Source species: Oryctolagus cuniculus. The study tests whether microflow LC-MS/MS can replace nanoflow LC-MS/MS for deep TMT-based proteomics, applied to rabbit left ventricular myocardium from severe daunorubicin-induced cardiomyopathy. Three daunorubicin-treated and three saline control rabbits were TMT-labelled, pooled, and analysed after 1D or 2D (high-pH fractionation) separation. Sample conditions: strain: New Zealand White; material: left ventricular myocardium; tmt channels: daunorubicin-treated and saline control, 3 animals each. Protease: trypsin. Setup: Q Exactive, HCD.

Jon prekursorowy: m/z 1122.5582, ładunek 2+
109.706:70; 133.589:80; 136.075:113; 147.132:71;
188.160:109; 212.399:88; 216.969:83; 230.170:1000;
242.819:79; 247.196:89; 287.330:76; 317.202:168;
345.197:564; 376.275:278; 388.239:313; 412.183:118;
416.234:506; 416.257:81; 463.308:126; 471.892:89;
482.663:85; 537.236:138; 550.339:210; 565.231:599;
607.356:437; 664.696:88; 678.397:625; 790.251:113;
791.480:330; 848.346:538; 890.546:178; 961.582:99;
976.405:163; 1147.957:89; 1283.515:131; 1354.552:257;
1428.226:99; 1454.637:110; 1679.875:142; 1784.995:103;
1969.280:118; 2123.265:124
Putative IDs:
1. [TMT6plex]-DAC[Methylthio]PADQGSYAVIAGSSK[TMT6plex] [0.99]
Mods: a TMT 6/10/11-plex tag on the N-terminus, methylthio (MMTS) blocking on C3 and a TMT 6/10/11-plex tag on K18
Calculated mass: 2243.0968 Da
Matched intensity: 79%
Cleavages seen: 13 of 17
Protein match: Myosin-binding protein C, cardiac-type (MYBPC3, A0A5F9D9Z5)
Residues: 70-87
Protein's organism: Oryctolagus cuniculus
Measured neutral mass: 2243.102 Da
Peak labels: 136.075 (imm Y), 230.170 (cleaved tag), 317.202 (a1), 345.197 (b1), 376.275 (y1), 388.239 (a2), 412.183 (internal PADQ), 416.234 (b2), 463.308 (y2), 537.236 (a3), 550.339 (y3), 565.231 (b3), 607.356 (y4), 678.397 (y5), 791.480 (y6), 848.346 (b6), 890.546 (y7), 961.582 (y8), 976.405 (b7), 1283.515 (b10), 1354.552 (b11), 1679.875 (y15)